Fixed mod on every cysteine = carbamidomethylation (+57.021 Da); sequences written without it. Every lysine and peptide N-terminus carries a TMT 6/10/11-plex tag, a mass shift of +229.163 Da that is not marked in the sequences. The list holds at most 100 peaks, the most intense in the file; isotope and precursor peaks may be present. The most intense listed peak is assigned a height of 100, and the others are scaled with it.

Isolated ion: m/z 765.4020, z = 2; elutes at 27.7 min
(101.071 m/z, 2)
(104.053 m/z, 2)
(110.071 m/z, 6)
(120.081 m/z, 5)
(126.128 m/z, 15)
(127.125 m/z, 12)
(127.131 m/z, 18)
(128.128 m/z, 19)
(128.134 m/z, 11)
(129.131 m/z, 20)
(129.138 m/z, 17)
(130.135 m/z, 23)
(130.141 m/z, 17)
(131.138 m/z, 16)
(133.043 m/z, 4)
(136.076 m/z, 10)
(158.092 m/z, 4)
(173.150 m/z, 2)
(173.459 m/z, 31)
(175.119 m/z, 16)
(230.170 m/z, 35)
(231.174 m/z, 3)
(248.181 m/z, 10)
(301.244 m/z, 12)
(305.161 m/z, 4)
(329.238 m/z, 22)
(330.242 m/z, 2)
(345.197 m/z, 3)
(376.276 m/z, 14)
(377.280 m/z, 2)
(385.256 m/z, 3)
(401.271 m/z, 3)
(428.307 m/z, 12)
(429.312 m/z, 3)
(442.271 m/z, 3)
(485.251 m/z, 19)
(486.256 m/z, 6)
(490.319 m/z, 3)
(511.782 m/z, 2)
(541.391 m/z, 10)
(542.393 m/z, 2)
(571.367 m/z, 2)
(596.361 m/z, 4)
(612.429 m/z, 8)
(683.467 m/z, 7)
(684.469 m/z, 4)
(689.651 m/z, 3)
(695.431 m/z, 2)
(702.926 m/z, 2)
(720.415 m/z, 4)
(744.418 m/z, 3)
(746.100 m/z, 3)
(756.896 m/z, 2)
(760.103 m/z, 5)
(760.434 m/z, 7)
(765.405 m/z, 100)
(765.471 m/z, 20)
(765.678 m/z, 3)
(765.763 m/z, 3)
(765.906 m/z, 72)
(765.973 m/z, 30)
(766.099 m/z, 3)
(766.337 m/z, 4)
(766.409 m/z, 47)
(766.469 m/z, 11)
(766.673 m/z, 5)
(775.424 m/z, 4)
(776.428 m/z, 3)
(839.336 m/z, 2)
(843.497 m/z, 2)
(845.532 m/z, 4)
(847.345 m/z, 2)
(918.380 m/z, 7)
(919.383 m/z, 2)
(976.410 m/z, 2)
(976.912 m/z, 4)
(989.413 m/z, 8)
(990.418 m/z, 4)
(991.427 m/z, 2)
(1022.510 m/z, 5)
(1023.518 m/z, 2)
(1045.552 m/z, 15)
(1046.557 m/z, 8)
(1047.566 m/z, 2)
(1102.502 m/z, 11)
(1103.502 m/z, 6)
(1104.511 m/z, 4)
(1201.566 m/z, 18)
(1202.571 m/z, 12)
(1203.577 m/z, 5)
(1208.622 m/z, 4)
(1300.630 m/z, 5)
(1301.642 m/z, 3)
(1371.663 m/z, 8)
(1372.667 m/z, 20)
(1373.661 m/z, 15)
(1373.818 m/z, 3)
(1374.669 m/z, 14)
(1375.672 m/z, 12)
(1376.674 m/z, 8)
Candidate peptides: {"VVLAACSDYFR": 0.99}
Modified residues: only the fixed ones; Elemental formula: C66[13C]4H109N16[15N]O19S; Precursor error: -1.1 ppm; Species: Homo sapiens
Fragment ions: 120.081 -> immonium F | 126.128 -> reporter | 127.125 -> reporter | 127.131 -> reporter | 128.128 -> reporter | 128.134 -> reporter | 129.131 -> reporter | 129.138 -> reporter | 130.135 -> reporter | 130.141 -> reporter | 131.138 -> reporter | 133.043 -> immonium C(cam) | 136.076 -> immonium Y | 158.092 -> y1-NH3+ | 175.119 -> y1+ | 230.170 -> intact tag | 231.174 -> intact tag M+1 | 301.244 -> a1+ | 305.161 -> y2-NH3+ | 329.238 -> b1+ | 330.242 -> b1+ M+1 | 428.307 -> b2+ | 429.312 -> b2+ M+1 | 485.251 -> y3+ | 486.256 -> y3+ M+1 | 541.391 -> b3+ | 542.393 -> b3+ M+1 | 612.429 -> b4+ | 683.467 -> b5+ | 684.469 -> b5+ M+1 | 756.896 -> precursor-NH3++ | 765.405 -> precursor++ | 843.497 -> b6+ | 847.345 -> y6+ | 918.380 -> y7+ | 919.383 -> y7+ M+1 | 989.413 -> y8+ | 990.418 -> y8+ M+1 | 991.427 -> y8+ M+2 | 1045.552 -> b8+ | 1046.557 -> b8+ M+1 | 1047.566 -> b8+ M+2 | 1102.502 -> y9+ | 1103.502 -> y9+ M+1 | 1104.511 -> y9+ M+2 | 1201.566 -> y10+ | 1202.571 -> y10+ M+1 | 1203.577 -> y10+ M+2 | 1208.622 -> b9+

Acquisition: The sample comes from Homo sapiens. Sample conditions: material: sperm from semen; clinical group: normal. The protease here was trypsin. MS2 spectra: HCD, acquired on Orbitrap Fusion.